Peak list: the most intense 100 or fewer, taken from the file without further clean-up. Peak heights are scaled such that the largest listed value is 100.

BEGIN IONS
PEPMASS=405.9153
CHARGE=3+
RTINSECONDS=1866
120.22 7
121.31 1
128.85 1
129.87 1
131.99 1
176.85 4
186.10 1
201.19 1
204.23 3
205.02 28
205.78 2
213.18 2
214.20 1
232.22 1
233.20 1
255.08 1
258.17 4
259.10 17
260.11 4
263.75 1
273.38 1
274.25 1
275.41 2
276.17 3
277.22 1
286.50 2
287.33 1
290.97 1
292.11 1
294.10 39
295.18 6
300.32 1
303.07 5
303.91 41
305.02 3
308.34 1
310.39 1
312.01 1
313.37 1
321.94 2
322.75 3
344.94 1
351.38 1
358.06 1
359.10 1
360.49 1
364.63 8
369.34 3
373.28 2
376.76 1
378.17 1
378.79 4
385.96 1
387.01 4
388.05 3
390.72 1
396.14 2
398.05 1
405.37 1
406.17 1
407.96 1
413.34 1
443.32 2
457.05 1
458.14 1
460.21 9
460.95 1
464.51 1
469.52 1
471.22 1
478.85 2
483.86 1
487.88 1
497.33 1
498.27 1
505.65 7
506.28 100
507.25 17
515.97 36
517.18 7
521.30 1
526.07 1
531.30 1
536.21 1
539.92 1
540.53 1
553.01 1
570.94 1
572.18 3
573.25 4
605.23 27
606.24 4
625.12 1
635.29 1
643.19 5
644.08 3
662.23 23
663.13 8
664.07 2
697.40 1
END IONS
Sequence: GKSIGEAISILK [99%]
Mods: none
Formula: C54H98N14O17
Calculated monoisotopic mass: 1214.7234 Da
Error: +0.5 ppm
Intensity explained: 13%
Bonds covered: 5 of 11
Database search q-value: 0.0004
Organism: Trichococcus patagoniensis
Peak labels: b6^2+ (286.50); y4 (460.21); b10^2+ (478.85); y10^2+ (515.97); b6 (572.18); y5 (573.25); b7 (643.19); b7 M+1 (644.08)

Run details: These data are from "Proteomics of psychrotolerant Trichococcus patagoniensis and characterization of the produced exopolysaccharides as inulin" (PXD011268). The sample material stems from Trichococcus patagoniensis. Experimental condition: strain: DSM 18806T; material: cells; treatment: growth at 30 °C; extract: French press lysate, in-gel tryptic digest; fraction: gel slice c. The protease used was trypsin. Data were collected with CID fragmentation on LTQ Orbitrap. Fragment tolerance: 0.5 m/z.